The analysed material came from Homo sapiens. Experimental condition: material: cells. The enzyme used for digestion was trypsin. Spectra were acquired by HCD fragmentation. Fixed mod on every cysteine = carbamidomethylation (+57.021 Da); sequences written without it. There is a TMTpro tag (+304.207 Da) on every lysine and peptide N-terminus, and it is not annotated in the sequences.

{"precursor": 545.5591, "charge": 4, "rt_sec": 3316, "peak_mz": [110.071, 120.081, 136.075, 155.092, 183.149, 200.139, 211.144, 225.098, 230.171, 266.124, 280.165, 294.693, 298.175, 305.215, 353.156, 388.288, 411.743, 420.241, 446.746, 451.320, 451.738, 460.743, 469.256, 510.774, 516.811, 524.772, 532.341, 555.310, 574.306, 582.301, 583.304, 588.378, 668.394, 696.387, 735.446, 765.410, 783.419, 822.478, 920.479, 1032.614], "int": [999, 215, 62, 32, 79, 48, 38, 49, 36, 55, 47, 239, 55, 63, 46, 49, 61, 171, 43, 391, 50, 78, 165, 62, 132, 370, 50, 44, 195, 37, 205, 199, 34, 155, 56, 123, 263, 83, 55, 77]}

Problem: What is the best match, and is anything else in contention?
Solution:
* DYLSHQVPISFHK (confidence 99%)

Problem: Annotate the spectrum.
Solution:
110.071,immonium H
120.081,immonium F
136.075,immonium Y
183.149,int(PI-CO)
211.144,int(PI)
225.098,int(SH)
266.124,int(HQ)
280.165,int(PIS-H2O)
294.693,y(2)++
298.175,int(PIS)
305.215,whole tag
353.156,int(SHQ)
411.743,y(4)++
420.241,b(1)+
451.320,y(1)+
451.738,b(5)-H2O++
460.743,b(5)++
516.811,y(6)++
524.772,b(6)++
555.310,a(2)+
574.306,b(7)++
582.301,int(PISFH)
583.304,b(2)+
588.378,y(2)+
668.394,a(3)+
696.387,b(3)+
735.446,y(3)+
765.410,b(4)-H2O+
783.419,b(4)+
822.478,y(4)+
920.479,b(5)+
1032.614,y(6)+

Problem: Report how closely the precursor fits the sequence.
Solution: The error is -0.4 ppm, given a calculated m/z of 545.5593.